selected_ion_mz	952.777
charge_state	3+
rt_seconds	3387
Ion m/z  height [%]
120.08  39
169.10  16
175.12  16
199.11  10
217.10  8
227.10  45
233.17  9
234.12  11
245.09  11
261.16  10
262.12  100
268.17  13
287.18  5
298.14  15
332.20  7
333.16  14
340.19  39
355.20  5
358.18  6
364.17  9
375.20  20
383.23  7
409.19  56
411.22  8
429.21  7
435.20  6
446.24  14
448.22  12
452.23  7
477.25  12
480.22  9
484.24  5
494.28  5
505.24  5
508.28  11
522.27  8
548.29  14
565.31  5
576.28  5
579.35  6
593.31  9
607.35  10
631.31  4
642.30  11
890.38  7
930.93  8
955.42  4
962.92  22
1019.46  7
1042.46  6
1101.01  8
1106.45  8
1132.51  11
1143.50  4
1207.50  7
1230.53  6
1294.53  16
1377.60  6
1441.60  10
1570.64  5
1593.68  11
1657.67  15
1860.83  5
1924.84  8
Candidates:
1) FNFLAPELPAVSEFSTSETM(+15.99)GHSADR (confidence 99%)
Mods: oxidation on M20 | Elemental formula: C125H186N32O43S | Matched intensity: 86% | Bonds covered: 16 of 25 | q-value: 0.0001 | Order taken from the database: F1-N2, P6-E7, P9-V11, S17-E18, T19-M20, G21-H22, S23-D25
Fragment annotation: {"y1": 175.12, "y4": 448.22, "y6": 642.30, "y8": 890.38, "y10": 1106.45, "y11": 1207.50, "y12": 1294.53, "y13": 1441.60, "y14": 1570.64, "y15": 1657.67, "y18": 1924.84, "y18++": 962.92, "y19++": 1019.46, "y21++": 1132.51, "b2": 262.12, "b3": 409.19, "b4": 522.27, "b5": 593.31, "y9-CH4SO": 955.42, "y10-CH4SO": 1042.46, "y11-CH4SO": 1143.50, "y12-CH4SO": 1230.53, "y13-CH4SO": 1377.60, "y15-CH4SO": 1593.68, "y18-CH4SO": 1860.83, "y18-CH4SO++": 930.93, "b2-NH3": 245.09, "b4-NH3": 505.24, "b5-NH3": 576.28, "a2": 234.12, "a4": 494.28, "a5": 565.31, "internal AP": 169.10, "internal PE-CO": 199.11, "internal PE": 227.10, "internal FL-CO": 233.17, "internal FL": 261.16, "internal PAV": 268.17, "internal APE": 298.14, "internal FLA": 332.20, "internal PEL": 340.19, "internal PAVS": 355.20, "internal NFL": 375.20, "internal LAPE": 411.22, "internal NFLA": 446.24, "internal PAVSE": 484.24, "internal PELPA": 508.28, "internal PELPAV": 607.35, "internal PAVSEF": 631.31, "immonium F": 120.08}

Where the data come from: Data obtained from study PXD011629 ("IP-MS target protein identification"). Sample conditions: material: SDS-PAGE gel band of immunoprecipitate; treatment: immunoprecipitation with monoclonal antibody; extract: antibody pull-down, in-gel digest. The protease used was trypsin. Fragmentation by HCD.